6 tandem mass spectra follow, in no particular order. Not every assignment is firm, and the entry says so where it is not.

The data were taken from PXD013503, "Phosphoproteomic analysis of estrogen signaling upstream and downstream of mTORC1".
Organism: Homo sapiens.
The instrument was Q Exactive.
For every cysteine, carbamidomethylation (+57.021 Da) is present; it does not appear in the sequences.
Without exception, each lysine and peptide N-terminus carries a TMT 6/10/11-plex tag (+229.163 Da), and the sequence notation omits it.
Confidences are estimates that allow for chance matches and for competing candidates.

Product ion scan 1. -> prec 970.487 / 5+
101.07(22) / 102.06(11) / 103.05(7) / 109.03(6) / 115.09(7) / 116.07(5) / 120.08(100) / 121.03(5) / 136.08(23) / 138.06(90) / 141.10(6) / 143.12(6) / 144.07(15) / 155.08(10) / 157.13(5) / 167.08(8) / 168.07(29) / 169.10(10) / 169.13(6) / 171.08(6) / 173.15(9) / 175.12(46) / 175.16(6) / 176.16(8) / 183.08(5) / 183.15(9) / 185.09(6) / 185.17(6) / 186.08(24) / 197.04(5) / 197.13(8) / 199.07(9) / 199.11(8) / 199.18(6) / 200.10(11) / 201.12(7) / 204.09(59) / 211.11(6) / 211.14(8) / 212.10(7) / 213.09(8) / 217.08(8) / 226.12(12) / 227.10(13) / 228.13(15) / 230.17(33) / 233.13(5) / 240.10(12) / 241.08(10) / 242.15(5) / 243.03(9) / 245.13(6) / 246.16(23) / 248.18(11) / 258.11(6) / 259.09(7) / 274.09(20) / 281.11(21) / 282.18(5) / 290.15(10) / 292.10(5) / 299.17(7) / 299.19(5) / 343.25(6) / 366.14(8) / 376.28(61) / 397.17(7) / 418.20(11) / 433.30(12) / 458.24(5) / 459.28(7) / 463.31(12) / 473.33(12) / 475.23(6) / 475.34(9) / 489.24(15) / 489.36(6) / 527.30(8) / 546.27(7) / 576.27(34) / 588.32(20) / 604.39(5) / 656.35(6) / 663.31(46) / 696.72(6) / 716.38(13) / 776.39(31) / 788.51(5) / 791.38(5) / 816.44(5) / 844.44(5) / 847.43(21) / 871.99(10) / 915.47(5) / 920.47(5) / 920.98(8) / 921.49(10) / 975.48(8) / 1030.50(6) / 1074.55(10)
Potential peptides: unidentified

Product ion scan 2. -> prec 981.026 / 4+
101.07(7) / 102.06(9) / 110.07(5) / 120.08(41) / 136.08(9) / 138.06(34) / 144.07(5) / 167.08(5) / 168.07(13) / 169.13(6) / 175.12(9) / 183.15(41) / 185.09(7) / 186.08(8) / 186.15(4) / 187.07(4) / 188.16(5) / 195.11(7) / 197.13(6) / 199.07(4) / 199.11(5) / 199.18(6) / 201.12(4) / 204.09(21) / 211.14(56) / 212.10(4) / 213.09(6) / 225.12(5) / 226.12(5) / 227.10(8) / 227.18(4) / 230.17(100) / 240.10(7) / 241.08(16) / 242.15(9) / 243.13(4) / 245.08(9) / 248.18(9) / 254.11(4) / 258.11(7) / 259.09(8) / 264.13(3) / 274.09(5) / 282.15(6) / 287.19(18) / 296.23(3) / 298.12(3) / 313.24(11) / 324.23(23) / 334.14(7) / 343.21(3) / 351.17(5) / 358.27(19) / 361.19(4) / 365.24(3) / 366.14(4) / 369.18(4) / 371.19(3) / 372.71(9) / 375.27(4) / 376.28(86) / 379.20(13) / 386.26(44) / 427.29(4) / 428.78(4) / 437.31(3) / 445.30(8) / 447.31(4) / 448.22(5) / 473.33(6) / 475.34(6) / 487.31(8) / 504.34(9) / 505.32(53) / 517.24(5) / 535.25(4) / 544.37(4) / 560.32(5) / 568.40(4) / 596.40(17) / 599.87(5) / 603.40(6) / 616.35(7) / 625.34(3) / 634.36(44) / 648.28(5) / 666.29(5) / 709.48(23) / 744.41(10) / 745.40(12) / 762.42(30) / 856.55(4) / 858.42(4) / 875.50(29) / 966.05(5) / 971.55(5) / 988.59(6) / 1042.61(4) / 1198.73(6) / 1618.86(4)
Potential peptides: unassigned

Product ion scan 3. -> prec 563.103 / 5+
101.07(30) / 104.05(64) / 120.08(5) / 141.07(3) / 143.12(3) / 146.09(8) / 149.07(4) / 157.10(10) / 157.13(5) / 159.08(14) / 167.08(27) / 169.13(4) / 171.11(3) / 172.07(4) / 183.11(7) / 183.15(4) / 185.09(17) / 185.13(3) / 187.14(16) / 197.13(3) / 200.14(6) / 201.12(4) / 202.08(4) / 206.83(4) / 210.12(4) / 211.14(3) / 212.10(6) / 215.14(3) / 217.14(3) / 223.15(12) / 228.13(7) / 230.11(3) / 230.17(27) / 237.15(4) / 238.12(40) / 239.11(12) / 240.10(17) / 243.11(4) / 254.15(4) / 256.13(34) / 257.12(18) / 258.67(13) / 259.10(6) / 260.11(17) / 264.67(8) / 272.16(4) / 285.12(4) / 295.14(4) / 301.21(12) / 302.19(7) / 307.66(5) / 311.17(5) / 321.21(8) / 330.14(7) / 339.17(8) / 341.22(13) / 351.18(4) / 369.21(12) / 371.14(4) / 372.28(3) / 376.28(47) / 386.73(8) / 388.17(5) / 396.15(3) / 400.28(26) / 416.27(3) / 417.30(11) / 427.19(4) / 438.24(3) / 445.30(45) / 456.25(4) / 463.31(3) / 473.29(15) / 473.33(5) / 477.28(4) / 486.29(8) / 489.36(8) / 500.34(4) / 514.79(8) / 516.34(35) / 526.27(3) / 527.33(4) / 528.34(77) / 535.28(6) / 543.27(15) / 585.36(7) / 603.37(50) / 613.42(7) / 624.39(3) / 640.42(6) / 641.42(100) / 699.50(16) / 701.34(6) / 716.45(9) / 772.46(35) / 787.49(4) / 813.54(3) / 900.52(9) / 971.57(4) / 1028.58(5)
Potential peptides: {"AVQLMQQVASNGATLPSALSAS[Phospho]K at M+1": 0.85, "AVQLMQQVASN[Deamidated]GATLPSALSAS[Phospho]K": 0.10}
Molecular formula: C112[13C]8H207N30[15N]2O40PS
Source protein: BAR/IMD domain-containing adapter protein 2 (BAIAP2, Q9UQB8)
Fragment assignments under the best match:
641.42 → b4
528.34 → b3
104.05 → immonium M
603.37 → y4-98
376.28 → y1
445.30 → y2-98
238.12 → internal PSA-18
516.34 → y3-98
772.46 → b5
256.13 → internal PSA
101.07 → immonium Q
167.08 → internal PS-18
230.17 → intact tag
400.28 → b2
257.12 → internal QQ
260.11 → internal MQ
185.09 → internal PS
187.14 → internal TL-28
543.27 → y2
159.08 → internal AS
258.67 → y3-98^2+
341.22 → internal VQL
223.15 → y2-98^2+
301.21 → b1
369.21 → internal LPSA
157.10 → internal PS-28
900.52 → b6
716.45 → y5-98
486.29 → y8-98^2+
613.42 → a4
302.19 → y4-98^2+
228.13 → internal VQ
330.14 → internal ASNG
183.11 → internal LS-18
212.10 → internal GAT-18
259.10 → internal SNG
535.28 → y8^2+
701.34 → y4
200.14 → internal VQ-28
388.17 → internal MQQ
307.66 → y3^2+
1028.58 → b7
157.13 → internal AL-28
787.49 → y6-98
201.12 → internal LS
456.25 → internal PSALS
183.15 → internal LP-28
172.07 → internal NG
971.57 → y8-98
202.08 → internal SN
351.18 → y4^2+
243.11 → internal NGA
500.34 → a3
254.15 → internal SAL-18
272.16 → internal SAL
526.27 → y8-18^2+
215.14 → internal TL
372.28 → a2
143.12 → internal VA-28
141.07 → internal AS-18
171.11 → internal VA
185.13 → internal AL
624.39 → b4-17
230.11 → internal GAT
197.13 → internal TL-18
211.14 → internal LP

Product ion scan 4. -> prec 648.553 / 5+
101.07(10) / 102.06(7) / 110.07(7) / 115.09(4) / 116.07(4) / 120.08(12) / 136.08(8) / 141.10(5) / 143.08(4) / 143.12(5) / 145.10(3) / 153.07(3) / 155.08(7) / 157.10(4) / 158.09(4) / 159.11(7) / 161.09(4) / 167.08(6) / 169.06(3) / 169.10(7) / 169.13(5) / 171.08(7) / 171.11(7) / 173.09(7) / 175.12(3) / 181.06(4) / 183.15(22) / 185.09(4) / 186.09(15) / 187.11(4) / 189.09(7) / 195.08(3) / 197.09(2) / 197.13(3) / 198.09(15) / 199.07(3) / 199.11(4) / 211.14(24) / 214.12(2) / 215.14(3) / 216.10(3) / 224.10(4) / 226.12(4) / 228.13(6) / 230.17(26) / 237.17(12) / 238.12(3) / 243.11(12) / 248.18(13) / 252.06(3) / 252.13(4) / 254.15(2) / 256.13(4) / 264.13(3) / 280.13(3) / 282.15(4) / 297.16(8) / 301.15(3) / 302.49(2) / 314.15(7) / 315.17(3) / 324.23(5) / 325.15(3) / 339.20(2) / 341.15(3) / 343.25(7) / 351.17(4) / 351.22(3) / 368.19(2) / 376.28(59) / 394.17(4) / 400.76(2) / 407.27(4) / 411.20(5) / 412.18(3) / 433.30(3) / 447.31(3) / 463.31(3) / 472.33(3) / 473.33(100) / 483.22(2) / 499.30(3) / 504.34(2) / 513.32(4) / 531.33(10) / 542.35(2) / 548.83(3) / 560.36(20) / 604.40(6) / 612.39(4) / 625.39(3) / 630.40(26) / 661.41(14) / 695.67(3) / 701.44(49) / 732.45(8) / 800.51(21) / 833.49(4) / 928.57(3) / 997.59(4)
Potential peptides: not identified

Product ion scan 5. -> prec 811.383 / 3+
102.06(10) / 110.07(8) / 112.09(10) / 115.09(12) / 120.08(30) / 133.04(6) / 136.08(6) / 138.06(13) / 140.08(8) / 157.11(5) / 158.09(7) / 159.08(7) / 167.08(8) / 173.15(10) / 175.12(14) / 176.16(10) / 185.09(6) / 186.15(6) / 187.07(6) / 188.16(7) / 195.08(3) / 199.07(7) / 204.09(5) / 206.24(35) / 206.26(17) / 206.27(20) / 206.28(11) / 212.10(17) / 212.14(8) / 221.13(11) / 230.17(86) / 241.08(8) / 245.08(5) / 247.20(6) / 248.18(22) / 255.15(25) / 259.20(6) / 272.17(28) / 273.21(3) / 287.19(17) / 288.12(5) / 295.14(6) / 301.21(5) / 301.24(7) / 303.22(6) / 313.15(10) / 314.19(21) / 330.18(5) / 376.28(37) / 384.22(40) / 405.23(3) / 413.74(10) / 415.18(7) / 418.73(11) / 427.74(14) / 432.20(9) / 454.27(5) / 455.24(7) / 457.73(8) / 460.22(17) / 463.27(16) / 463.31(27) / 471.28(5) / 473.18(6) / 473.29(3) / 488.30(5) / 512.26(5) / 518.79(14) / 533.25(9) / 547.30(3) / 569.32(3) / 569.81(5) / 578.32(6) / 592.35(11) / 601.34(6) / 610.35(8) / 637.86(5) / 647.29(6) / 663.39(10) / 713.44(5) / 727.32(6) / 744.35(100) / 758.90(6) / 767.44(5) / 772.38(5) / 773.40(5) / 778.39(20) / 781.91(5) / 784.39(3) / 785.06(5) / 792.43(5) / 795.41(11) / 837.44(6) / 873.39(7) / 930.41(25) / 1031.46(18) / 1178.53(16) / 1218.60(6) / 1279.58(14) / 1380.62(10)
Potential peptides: no confident match

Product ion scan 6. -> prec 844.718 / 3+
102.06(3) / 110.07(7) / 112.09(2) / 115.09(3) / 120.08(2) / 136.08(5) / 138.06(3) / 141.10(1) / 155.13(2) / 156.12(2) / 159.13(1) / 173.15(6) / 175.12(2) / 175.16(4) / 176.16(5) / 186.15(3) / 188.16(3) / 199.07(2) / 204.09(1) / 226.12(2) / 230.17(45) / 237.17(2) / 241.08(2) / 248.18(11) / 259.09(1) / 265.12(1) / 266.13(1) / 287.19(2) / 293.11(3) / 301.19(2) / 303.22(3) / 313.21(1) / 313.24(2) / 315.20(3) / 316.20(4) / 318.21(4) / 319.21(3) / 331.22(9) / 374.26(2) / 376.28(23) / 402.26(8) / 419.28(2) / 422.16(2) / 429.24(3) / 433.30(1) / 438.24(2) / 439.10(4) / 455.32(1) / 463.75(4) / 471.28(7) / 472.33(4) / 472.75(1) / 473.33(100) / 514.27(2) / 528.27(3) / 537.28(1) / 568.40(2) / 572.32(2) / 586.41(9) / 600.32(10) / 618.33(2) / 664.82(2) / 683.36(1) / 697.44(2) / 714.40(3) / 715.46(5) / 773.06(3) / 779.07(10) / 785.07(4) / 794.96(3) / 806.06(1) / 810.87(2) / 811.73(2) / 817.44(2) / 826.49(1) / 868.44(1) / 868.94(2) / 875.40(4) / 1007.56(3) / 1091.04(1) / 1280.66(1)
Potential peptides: not identified